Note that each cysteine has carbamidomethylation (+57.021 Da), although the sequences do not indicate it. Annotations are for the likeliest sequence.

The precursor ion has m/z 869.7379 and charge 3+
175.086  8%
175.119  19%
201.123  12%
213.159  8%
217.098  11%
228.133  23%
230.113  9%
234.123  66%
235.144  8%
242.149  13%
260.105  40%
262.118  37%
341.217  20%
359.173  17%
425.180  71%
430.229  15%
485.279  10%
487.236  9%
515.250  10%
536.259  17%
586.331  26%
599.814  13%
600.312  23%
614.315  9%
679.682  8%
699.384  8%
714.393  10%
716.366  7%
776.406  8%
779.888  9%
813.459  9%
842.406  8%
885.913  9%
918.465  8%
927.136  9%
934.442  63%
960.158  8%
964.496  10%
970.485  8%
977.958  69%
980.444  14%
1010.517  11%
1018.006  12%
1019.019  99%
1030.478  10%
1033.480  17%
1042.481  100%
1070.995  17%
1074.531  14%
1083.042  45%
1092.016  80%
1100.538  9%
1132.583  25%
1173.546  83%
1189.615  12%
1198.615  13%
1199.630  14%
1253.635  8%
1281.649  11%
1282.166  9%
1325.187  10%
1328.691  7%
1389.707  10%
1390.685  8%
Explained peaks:
175.119 y(1) +R
842.406 y(14)(2+)
885.913 y(15)(2+) +S
934.442 y(16)(2+) +P
977.958 y(17)(2+) +S
1042.481 y(18)(2+) +E
1092.016 y(19)(2+) +V
1173.546 y(20)(2+) +Y
262.118 b(2) +NF
425.180 b(3) +Y
1033.480 y(18)-H2O(2+)
234.123 a(2)
201.123 int(SI)
Call: NFYVESPSIAAMTESEVEEYRR - fairly high, 90%
PTMs: none; Monoisotopic mass: 2606.1959 Da; Error: -1.5 ppm; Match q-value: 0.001; Stretches of unproven order: N1-F2, I9-R21

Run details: Sample origin: Nicotiana benthamiana. Sample details: material: leaf; treatment: vehicle (DMSO). The digest was prepared with trypsin. Fragmentation by HCD; spectra measured on Q Exactive.